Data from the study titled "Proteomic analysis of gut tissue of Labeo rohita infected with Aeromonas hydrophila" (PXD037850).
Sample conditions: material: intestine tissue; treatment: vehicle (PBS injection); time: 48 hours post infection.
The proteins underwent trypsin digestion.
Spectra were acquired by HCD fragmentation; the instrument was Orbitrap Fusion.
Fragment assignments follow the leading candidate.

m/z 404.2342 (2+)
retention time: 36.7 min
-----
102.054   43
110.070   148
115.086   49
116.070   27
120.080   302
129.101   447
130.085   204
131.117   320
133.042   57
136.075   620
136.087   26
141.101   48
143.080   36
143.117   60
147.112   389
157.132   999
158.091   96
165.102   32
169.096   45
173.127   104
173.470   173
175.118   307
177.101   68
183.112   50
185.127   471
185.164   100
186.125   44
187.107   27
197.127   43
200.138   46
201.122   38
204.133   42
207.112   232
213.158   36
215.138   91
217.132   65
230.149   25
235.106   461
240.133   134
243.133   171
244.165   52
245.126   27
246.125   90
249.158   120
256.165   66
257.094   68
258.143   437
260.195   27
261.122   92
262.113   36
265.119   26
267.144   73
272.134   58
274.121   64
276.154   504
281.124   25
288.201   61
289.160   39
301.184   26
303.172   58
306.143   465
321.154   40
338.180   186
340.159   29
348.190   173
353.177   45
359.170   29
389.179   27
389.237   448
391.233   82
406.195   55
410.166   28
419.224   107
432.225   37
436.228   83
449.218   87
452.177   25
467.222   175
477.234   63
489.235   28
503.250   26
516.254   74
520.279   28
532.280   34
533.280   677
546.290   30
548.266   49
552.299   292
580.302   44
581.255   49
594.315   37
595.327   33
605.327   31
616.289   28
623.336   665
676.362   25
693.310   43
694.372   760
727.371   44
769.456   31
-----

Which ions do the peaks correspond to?
a2 157.132
y6 694.372
y5 623.336
imm Y 136.075
y2 276.154
b2 185.127
int AAY 306.143
int AY 235.106
y3 389.237
y1-H2O 129.101
y2-H2O 258.143
y1 147.112
y4 552.299
int AY-CO 207.112
y1-NH3 130.085
int AYL 348.190
int LE 243.133
b4 419.224
int LE-CO 215.138
a4 391.233
b3 256.165
int AYLE 477.234
int YLE 406.195
int AA-CO 115.086
imm E 102.054
int AA 143.080
y5-H2O 605.327
y6-H2O 676.362

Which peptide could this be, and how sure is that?
LAAYLEK (prob. 90%); or LAAYIEK (prob. 5%)
Mass alone cannot separate the I and L versions.

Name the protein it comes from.
Type I cytoskeletal 13-like protein (ROHU_035987, A0A498NT03), residues 105 to 111; number of other genes with the same peptide: 3.

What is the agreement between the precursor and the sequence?
The computed m/z is 404.2342; the error is therefore +0.1 ppm.